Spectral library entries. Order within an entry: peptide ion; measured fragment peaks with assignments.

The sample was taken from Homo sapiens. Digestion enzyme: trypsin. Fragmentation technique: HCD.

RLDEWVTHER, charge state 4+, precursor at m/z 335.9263
1146.805:0.099
641.343:0.469 y5
558.367:0.177
542.271:0.970 y4
514.267:0.376 b4
496.250:0.098
486.268:0.308 a4
441.281:0.094
441.224:0.730 y3
430.305:0.332
406.200:0.109
385.223:1.000 b3
368.196:0.086 b3-NH3
327.222:0.119
327.155:0.360
326.664:0.075
321.174:0.422 y5²⁺
318.670:0.149
313.236:0.162
304.164:0.464 y2
291.002:0.080
271.640:0.474 y4²⁺
271.472:0.075
270.803:0.134
270.195:0.424 b2
260.200:0.133
258.162:0.160
250.990:0.086
242.199:0.305 a2
241.135:0.071
239.116:0.127 TH internal
225.173:0.155
221.116:0.562 y3²⁺
197.130:0.292
196.146:0.092
186.186:0.053
183.152:0.057
175.121:0.398 y1
173.129:0.107
170.061:0.316
159.093:0.940 W immonium
158.093:0.050 y1-NH3
157.110:0.069 y1-H2O
147.114:0.090
132.082:0.152
130.087:0.083
130.067:0.369
130.051:0.061
129.104:0.094
128.109:0.074
121.604:0.049
112.089:0.134 R-NH3 immonium
110.073:0.260 H immonium
Match confidence: 0.99

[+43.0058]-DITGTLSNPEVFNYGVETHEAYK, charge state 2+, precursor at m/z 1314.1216
1856.208:0.103
1595.752:0.094
1557.731:0.148
1458.679:0.172 y12 M+1
1457.673:0.129 y12
1403.634:0.124
1333.868:0.102
1311.579:0.187
1197.554:0.193 y10 M+1
1196.553:0.183 y10
1089.702:0.114
1033.493:0.373 y9
1029.936:0.100
948.206:0.092
878.402:0.145
877.412:0.196 y7
859.403:0.117 y7-H2O
758.665:0.090
748.362:0.312 y6
744.466:0.097
647.315:0.356 y5
626.315:0.533 b6-H2O
623.760:0.098
599.801:0.100
568.242:0.131
562.131:0.089
559.908:0.101
538.266:0.109
531.242:0.399 b5
513.231:1.000 b5-H2O
493.326:0.106
463.627:0.093
458.224:0.096
442.235:0.124
430.194:0.222 b4
412.183:0.619 b4-H2O
381.213:0.196 y3
373.172:0.665 b3
355.198:0.145
355.161:0.355 b3-H2O
342.208:0.093
340.923:0.088
339.061:0.083
326.171:0.219 PEV internal
298.094:0.095
272.124:0.727 b2
260.124:0.291 TGT internal
242.114:0.339 TGT-H2O internal
232.129:0.149
227.104:0.250 PE internal
223.731:0.093
212.890:0.101
200.868:0.092
166.995:0.091
166.556:0.122
163.696:0.084
150.967:0.094
122.371:0.089
111.948:0.091
102.679:0.079
Match confidence: 0.99

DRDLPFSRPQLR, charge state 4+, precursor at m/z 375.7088
886.494:0.044 y7-NH3
844.471:0.015
826.461:0.020
798.466:0.027
739.424:0.112 y6-NH3
729.407:0.024
701.412:0.024
652.391:0.033 y5-NH3
616.322:0.021
536.285:0.019
513.326:0.015
513.317:0.160 y4
500.799:0.013
500.790:0.184 y8²⁺
500.256:0.031
500.248:0.704 b4
496.289:0.016 y4-NH3
492.277:0.017 y8-NH3²⁺
472.261:0.014
472.253:0.153 a4
452.263:0.280 y7²⁺
391.210:0.029 FSR internal
388.160:0.013
387.164:1.000 b3
385.221:0.016 RDL internal
378.729:0.093 y6²⁺
370.137:0.026 b3-NH3
359.071:0.032
359.065:0.110
357.225:0.015
357.068:0.023
338.000:0.099
319.990:0.117
315.179:0.075
296.974:0.026
289.005:0.037
288.204:0.017 y2
287.007:0.025
272.136:0.078 b2
255.110:0.057 b2-NH3
245.129:0.019 PF internal
236.630:0.037
227.115:0.031
221.049:0.017
217.134:0.088 PF-CO internal
205.291:0.072
205.288:0.037
201.124:0.017
200.152:0.015
175.120:0.160 y1
158.093:0.040 y1-NH3
120.082:0.132 F immonium
116.071:0.017
115.087:0.022
112.088:0.035 R-NH3 immonium
Match confidence: 0.99